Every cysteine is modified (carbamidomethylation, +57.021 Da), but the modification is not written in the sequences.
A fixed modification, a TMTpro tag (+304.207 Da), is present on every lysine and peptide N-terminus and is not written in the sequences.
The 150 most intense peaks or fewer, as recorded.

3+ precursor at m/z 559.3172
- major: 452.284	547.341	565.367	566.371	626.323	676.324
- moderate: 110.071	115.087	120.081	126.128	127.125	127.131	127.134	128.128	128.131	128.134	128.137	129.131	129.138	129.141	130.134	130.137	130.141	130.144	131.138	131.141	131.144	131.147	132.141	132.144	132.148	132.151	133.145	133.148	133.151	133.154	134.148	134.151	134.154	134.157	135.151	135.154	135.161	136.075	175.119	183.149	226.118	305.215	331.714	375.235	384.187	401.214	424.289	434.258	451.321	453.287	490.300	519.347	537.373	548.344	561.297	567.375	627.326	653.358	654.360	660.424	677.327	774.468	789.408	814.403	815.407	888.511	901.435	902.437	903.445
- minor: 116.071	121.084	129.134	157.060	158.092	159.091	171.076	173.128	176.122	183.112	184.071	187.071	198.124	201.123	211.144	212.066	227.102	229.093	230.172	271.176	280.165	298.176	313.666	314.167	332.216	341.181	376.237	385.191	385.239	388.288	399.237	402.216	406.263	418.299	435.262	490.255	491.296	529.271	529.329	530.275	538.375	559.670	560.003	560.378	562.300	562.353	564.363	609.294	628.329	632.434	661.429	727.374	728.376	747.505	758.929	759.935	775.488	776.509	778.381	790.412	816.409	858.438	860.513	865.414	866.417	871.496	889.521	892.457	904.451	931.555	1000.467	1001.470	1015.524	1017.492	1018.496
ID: FLPISSTPQPER
Probability: 99%
Modifications: only the fixed ones | Formula: C70[13C]7H123N17[15N]2O22 | Bonds covered: 9 of 11 | Source protein: Protein spire homolog 1 (SPIRE1, Q08AE8) | Residues: 503-514 | Neutral mass: 1674.930 Da | Residues whose order the peaks leave open: P3-I4, P10-E11
Matched peaks: 120.081 imm F, 121.084 imm F+i, 126.128 tag reporter, 127.125 tag reporter, 127.131 tag reporter, 127.134 tag reporter, 128.128 tag reporter, 128.131 tag reporter, 128.134 tag reporter, 128.137 tag reporter, 129.131 tag reporter, 129.134 tag reporter, 129.138 tag reporter, 129.141 tag reporter, 130.134 tag reporter, 130.137 tag reporter, 130.141 tag reporter, 130.144 tag reporter, 131.138 tag reporter, 131.141 tag reporter, 131.144 tag reporter, 131.147 tag reporter, 132.141 tag reporter, 132.144 tag reporter, 132.148 tag reporter, 132.151 tag reporter, 133.145 tag reporter, 133.148 tag reporter, 133.151 tag reporter, 133.154 tag reporter, 134.148 tag reporter, 134.151 tag reporter, 134.154 tag reporter, 134.157 tag reporter, 135.151 tag reporter, 135.154 tag reporter, 135.161 tag reporter, 158.092 y1-NH3, 175.119 y1, 176.122 y1+i, 280.165 int. PIS-H2O, 298.176 int. PIS, 305.215 whole tag, 313.666 y5²⁺, 384.187 y3-NH3, 385.191 y3-NH3+i, 401.214 y3, 402.216 y3+i, 424.289 a1, 452.284 b1, 453.287 b1+i, 529.271 y4, 530.275 y4+i, 537.373 a2, 538.375 a2+i, 565.367 b2, 566.371 b2+i, 567.375 b2+2i, 609.294 y5-NH3, 626.323 y5, 627.326 y5+i, 628.329 y5+2i, 727.374 y6, 814.403 y7, 901.435 y8, 902.437 y8+i, 903.445 y8+2i, 904.451 y8+3i, 931.555 b6-H2O

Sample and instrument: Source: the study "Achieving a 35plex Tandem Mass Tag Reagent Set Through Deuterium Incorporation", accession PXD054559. This sample is of Homo sapiens origin. Conditions of this sample: material: cells. The protease here was trypsin. Fragmentation = HCD.